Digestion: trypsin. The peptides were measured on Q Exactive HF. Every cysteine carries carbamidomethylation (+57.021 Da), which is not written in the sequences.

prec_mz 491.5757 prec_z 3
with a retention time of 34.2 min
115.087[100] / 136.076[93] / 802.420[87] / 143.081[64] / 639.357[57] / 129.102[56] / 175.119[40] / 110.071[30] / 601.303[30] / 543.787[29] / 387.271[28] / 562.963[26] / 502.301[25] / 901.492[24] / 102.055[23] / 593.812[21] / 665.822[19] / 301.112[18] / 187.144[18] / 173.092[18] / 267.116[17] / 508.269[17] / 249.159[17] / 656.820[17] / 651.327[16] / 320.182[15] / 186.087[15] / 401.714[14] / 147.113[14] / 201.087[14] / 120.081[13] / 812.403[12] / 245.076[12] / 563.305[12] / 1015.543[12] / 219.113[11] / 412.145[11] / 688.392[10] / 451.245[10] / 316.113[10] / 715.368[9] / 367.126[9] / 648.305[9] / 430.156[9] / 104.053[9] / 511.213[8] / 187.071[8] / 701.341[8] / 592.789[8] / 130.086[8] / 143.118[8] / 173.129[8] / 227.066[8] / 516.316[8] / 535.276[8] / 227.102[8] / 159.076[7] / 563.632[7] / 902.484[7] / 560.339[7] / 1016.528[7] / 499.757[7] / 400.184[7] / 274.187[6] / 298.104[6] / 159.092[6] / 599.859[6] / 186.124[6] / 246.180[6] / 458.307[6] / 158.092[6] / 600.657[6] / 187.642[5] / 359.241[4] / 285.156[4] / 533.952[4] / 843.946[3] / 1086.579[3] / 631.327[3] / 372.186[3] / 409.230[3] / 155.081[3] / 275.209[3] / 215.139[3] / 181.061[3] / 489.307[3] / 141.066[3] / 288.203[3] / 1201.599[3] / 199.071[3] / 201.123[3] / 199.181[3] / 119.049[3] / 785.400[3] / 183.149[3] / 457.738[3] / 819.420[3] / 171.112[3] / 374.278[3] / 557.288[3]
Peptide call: no confident match
Precursor neutral mass: 1471.705 Da